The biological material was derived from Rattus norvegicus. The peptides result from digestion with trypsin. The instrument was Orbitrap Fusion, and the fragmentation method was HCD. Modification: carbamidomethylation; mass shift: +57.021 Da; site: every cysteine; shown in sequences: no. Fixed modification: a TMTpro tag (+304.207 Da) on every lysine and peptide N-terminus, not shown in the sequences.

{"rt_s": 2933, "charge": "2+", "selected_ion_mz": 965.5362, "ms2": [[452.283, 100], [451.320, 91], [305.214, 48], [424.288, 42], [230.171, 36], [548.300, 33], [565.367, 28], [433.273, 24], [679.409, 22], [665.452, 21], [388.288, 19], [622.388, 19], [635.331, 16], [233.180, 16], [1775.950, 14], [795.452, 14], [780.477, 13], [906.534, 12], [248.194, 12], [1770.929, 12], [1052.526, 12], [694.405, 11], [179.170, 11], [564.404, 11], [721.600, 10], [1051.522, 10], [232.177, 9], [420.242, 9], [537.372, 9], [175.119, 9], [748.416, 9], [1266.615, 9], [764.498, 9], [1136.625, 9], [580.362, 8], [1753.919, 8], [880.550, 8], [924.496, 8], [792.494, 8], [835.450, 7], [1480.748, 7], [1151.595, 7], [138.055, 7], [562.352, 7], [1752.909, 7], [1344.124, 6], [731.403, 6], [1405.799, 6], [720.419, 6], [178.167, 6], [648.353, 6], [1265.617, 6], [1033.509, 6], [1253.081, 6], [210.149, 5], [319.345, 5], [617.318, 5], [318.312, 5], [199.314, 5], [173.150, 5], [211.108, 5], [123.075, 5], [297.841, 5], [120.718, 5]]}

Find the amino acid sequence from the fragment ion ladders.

With a charge of 2+, the precursor at m/z 965.5362 amounts to 1929.058 Da as a neutral molecule.

With water plus a proton (19.018) as the starting point, the y ladder from the C-terminus reads:
y1 451.320: +432.302 = K(+304.21)
y2 564.404: +113.084 = L/I
y3 665.452: +101.048 = T
y4 780.477: +115.025 = D
Difference between MH+ and the last y ion: 1149.59 = a gap that this step does not resolve

We read the b series from the N-terminus, starting from a proton (1.007):
b1 433.273: +432.266 = Q with the terminal +304.21
b2 548.300: +115.027 = D
b3 635.331: +87.031 = S
b4 748.416: +113.085 = L/I
b5 835.450: +87.034 = S
b7 1051.522: +216.072 = a mass that would fit D + T, or E + S
b9 1265.617: +214.095 = a mass that would fit D + V
Going from the last b ion to the whole peptide (MH+ minus water): 646.44 = a gap that this step does not resolve

The complement of y 780.477 lies 99.07 from b 1051.522: V

The steps fix QDSLS[216.072 Da]VDTLK, where a mass stands for residues that they leave open. Leu and Ile weigh the same, so both are written L.

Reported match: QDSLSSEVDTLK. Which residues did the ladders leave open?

216.072 Da is SE, whose residues add up to 216.075.
Total: 1929.055 Da calculated, 1929.058 Da from the precursor.

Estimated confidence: very strong, 99%
Annotated peaks: 305.214 tag ion; 433.273 b1; 451.320 y1; 548.300 b2; 564.404 y2; 617.318 b3-H2O; 635.331 b3; 665.452 y3; 720.419 a4; 748.416 b4; 780.477 y4; 835.450 b5; 1033.509 b7-H2O; 1051.522 b7; 1052.526 b7 isotope; 1265.617 b9